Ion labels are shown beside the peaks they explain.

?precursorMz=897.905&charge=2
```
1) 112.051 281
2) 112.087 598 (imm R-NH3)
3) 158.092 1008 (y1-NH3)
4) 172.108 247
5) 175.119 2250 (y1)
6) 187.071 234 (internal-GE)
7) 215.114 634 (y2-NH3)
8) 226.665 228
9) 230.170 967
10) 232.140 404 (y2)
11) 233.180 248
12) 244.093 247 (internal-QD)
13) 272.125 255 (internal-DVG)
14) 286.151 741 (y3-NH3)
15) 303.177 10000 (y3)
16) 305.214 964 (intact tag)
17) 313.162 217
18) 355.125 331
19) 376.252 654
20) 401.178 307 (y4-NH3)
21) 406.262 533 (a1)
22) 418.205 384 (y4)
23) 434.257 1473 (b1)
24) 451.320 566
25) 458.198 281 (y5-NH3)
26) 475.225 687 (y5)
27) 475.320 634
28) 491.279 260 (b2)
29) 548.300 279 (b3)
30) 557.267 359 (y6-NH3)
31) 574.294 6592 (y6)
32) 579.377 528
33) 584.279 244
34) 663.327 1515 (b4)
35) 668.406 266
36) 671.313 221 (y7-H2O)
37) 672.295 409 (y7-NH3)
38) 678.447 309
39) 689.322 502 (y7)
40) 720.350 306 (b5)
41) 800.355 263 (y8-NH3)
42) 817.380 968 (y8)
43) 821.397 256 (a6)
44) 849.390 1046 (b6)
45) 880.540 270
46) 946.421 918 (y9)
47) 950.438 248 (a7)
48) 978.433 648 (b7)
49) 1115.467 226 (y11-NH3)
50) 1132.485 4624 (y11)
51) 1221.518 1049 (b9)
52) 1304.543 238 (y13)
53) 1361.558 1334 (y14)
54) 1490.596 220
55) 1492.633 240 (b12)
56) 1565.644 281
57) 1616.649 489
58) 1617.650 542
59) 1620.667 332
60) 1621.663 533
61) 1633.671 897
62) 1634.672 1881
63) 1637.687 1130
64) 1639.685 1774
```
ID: (tmtpro)-EGGDGEEQDVGDAGR
Certainty: 0.99
Elemental formula: C64[13C]7H112N20[15N]2O32 | Cleavages seen: 14 of 14 | Source protein: Leucine-rich repeat-containing protein 47 (LRRC47, Q8N1G4) | Location: 292-306 | Stretches of unproven order: none

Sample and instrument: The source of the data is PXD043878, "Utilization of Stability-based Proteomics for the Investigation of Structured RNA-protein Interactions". The sample was taken from Homo sapiens. Conditions of this sample: strain: LNCaP; material: nuclear lysate. Proteins were digested with trypsin. Spectra from Orbitrap Exploris 480, fragmentation method HCD.